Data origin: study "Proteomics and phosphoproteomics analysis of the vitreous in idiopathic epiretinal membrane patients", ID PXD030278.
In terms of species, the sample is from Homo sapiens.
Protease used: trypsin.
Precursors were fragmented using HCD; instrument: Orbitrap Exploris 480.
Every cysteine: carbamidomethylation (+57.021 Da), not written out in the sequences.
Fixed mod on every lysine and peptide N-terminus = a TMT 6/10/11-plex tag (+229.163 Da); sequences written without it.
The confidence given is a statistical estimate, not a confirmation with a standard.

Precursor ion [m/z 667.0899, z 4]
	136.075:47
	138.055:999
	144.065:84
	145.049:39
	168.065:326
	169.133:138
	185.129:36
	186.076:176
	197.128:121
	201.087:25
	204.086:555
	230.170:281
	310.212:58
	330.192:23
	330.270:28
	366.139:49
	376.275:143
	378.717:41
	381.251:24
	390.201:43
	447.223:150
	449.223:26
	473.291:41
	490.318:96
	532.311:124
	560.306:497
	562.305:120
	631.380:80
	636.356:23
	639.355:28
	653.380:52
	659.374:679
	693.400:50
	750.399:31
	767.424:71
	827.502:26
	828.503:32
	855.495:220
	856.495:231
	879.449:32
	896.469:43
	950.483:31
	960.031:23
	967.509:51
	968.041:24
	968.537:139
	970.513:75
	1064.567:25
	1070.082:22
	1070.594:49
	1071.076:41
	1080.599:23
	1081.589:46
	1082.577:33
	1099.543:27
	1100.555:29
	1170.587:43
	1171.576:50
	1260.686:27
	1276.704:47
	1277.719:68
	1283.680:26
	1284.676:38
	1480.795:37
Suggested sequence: no peptide assigned
Precursor neutral mass: 2664.330 Da